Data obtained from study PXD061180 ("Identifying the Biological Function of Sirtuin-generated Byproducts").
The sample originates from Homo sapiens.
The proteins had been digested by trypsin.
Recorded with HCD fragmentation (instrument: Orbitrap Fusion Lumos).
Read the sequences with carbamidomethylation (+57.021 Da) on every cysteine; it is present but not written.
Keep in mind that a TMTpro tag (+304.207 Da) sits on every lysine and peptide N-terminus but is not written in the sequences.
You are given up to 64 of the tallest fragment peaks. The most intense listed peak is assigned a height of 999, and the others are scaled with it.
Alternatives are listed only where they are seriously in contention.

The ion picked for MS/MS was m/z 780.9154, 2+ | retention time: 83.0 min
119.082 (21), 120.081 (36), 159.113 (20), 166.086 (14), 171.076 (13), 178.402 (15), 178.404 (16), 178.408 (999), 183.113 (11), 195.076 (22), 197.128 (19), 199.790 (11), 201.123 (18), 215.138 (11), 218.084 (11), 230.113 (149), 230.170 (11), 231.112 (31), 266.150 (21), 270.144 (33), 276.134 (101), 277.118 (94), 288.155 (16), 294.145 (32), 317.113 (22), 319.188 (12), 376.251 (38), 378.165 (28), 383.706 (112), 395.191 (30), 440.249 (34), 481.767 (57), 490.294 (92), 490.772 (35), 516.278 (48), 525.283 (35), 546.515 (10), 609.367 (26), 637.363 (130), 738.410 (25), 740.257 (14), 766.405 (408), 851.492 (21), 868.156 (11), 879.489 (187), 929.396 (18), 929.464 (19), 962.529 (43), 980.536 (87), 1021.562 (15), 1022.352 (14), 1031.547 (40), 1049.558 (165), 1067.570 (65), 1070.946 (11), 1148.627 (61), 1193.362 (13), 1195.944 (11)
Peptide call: ANFELTSVTQF
Conf.: 99%
Chemical formula: C65[13C]7H110N14[15N]2O22
Calculated monoisotopic mass: 1559.8156 Da
Precursor mass error: +0.4 ppm
Cleavages seen: 10 of 10
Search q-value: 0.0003
Protein: DCC-interacting protein 13-beta (APPL2, Q8NEU8)
Position in protein: 556-566
Species: Homo sapiens
Neutral mass: 1559.816 Da
Assigned peaks: 120.081 = imm. F | 166.086 = y1 | 183.113 = internal VT-H2O | 197.128 = internal LT-H2O | 201.123 = internal VT | 215.138 = internal LT | 230.113 = internal TQ | 270.144 = internal TSV-H2O | 276.134 = y2-H2O | 277.118 = y2-NH3 | 288.155 = internal TSV | 294.145 = y2 | 376.251 = b1 | 378.165 = y3-NH3 | 395.191 = y3 | 490.294 = b2 | 609.367 = a3 | 637.363 = b3 | 738.410 = a4 | 766.405 = b4 | 851.492 = a5 | 879.489 = b5 | 962.529 = b6-H2O | 980.536 = b6 | 1049.558 = b7-H2O | 1067.570 = b7 | 1148.627 = b8-H2O